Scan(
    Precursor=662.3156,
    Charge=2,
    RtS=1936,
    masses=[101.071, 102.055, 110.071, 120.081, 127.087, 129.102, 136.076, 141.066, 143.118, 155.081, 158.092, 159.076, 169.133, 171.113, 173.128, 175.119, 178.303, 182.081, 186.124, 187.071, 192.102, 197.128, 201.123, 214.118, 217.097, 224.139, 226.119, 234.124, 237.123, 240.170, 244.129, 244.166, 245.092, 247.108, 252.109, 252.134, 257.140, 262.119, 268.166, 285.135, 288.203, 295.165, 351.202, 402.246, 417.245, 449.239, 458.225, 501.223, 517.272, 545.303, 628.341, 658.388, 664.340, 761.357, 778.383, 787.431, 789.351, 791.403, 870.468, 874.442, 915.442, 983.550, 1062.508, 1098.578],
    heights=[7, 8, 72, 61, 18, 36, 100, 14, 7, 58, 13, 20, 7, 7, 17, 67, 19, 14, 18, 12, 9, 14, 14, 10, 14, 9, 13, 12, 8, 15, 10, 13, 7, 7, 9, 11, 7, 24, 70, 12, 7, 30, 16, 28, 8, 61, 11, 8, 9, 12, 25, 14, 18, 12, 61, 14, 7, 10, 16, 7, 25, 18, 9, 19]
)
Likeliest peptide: FNFHNFDNLR
Estimated probability: 99%
PTMs: none
Chemical formula: C61H82N18O16
Monoisotopic mass: 1322.6156 Da
Intensity explained: 34%
Cleavages seen: 8 of 9
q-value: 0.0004
Source protein: glutaminase (O3P69_016770, A0AAW0SZF9)
Location: 894-903
Measured neutral mass: 1322.617 Da
Fragment ions: 175.12 = y1+ | 288.20 = y2+ | 402.25 = y3+ | 517.27 = y4+ | 664.34 = y5+ | 778.38 = y6+ | 915.44 = y7+ | 458.23 = y7++ | 1062.51 = y8+ | 262.12 = b2+ | 158.09 = y1-NH3+ | 761.36 = y6-NH3+ | 245.09 = b2-NH3+ | 789.35 = b6-H2O+ | 234.12 = a2+ | 110.07 = imm. H | 120.08 = imm. F

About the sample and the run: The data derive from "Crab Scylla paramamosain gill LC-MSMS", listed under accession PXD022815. In terms of species, the sample is from Scylla paramamosain. Proteolysis: trypsin. Instrument: Orbitrap Fusion Lumos, HCD.